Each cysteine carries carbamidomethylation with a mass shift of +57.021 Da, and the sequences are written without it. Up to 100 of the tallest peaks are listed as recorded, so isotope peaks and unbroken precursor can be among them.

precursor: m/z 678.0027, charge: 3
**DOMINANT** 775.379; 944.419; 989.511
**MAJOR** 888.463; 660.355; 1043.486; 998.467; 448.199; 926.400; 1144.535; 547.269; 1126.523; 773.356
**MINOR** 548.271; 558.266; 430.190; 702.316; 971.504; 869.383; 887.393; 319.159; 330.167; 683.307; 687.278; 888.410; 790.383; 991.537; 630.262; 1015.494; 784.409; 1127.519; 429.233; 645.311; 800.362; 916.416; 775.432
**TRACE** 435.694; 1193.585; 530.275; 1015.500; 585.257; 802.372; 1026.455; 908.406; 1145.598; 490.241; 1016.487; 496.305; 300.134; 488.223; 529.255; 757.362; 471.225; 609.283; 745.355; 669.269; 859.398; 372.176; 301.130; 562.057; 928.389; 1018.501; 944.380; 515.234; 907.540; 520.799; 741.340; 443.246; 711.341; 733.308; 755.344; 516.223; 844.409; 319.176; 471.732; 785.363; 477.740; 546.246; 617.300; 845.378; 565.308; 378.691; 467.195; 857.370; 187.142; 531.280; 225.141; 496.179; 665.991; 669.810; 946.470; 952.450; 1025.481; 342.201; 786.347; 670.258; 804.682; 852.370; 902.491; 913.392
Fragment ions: y3 = 319.159; y4 = 448.199; y5 = 547.269; y6 = 660.355; y7 = 775.379; y8 = 888.463; y9 = 989.511; y11 = 1145.598; b5 = 558.266; b7 = 702.316; b8 = 773.356; b9 = 887.393; b10 = 944.419; b11 = 1043.486; b12 = 1144.535; y4-H2O = 430.190; y5-H2O = 529.255; y7-H2O = 757.362; y9-H2O = 971.504; b8-H2O = 755.344; b9-H2O = 869.383; b9-NH3++ = 435.694; b10-H2O = 926.400; b11-H2O = 1025.481; b11-NH3 = 1026.455; b12-H2O = 1126.523; a8 = 745.355; a9 = 859.398; a11 = 1015.494; int YH = 301.130; int TLD = 330.167; int LDL = 342.201; int VTLD = 429.233; int TLDL = 443.246; b12-H2O 13C = 1127.519
Top hit: SGIYHSGANGVTLDLVEGDK
P(correct): 99%
Lower-ranked matches: -
Monoisotopic mass: 2030.9909 Da; Explained intensity: 72%; Observed mass: 2030.986 Da

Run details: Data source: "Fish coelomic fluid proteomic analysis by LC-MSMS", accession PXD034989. Digested with trypsin. What were the spectra measured on? timsTOF Pro.